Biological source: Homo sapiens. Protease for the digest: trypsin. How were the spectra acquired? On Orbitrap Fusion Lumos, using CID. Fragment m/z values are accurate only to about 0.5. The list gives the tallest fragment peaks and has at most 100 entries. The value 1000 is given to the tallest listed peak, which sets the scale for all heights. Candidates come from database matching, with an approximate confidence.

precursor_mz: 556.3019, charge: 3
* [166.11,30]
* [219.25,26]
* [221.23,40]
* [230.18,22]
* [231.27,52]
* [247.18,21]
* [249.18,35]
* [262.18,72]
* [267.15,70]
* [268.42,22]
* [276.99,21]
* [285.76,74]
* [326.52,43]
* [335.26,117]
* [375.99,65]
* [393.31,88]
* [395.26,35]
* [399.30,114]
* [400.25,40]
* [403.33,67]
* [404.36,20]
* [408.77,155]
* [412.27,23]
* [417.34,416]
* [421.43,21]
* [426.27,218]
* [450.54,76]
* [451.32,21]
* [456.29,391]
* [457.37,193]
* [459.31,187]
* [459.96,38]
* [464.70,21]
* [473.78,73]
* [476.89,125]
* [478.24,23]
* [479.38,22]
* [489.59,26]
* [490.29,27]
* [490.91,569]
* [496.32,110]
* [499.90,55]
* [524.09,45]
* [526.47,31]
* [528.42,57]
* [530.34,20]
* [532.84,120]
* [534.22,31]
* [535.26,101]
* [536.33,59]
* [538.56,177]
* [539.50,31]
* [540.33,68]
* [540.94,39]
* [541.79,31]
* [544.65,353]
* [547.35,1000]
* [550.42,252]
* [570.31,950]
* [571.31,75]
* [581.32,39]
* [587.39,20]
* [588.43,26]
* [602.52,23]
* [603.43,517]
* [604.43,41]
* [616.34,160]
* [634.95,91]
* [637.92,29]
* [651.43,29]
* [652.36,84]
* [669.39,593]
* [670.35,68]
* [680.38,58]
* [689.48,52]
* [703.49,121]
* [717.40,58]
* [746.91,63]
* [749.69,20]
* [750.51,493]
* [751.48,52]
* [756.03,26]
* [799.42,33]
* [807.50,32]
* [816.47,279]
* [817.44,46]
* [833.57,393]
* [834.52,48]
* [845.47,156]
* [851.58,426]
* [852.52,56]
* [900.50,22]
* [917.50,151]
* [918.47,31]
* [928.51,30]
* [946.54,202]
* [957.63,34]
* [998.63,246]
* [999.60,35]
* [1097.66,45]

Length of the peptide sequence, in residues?
The peptide is 12 residues long.

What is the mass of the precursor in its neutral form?
First m/z − 1.00728, then × 3: 1665.884 Da.

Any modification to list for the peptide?
Yes, the peptide is modified: a TMT 6/10/11-plex tag on the N-terminus.

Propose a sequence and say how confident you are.
(tmt)-YPLFTFVNGHSR, very high, 99%

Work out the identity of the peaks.
262.18 y2; 399.30 y3; 456.29 y4; 570.31 y5; 669.39 y6; 335.26 y6(2+); 816.47 y7; 408.77 y7(2+); 917.50 y8; 459.31 y8(2+); 532.84 y9(2+); 637.92 y11(2+); 393.31 b1; 490.29 b2; 603.43 b3; 750.51 b4; 851.58 b5; 998.63 b6; 1097.66 b7; 634.95 b9(2+); 703.49 b10(2+); 746.91 b11(2+); 652.36 y6-NH3; 833.57 b5-H2O; 490.91 b6-H2O(2+); 550.42 precursor-H2O(3+); 400.25 y3 13C; 571.31 y5 13C; 604.43 b3 13C; 670.35 y6 13C; 751.48 b4 13C; 817.44 y7 13C; 834.52 b5-H2O 13C; 852.52 b5 13C; 918.47 y8 13C; 999.60 b6 13C

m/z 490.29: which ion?
m/z 490.29 corresponds to b2, i.e. the first 2 residues (YP), charge 1+.

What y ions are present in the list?
y2, y3, y4, y5, y6, y7, y8, y9 and y11.

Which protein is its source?
Cysteine protease ATG4C (ATG4C, Q96DT6), residues 413 to 424.

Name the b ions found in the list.
b1, b2, b3, b4, b5, b6, b7, b9, b10 and b11.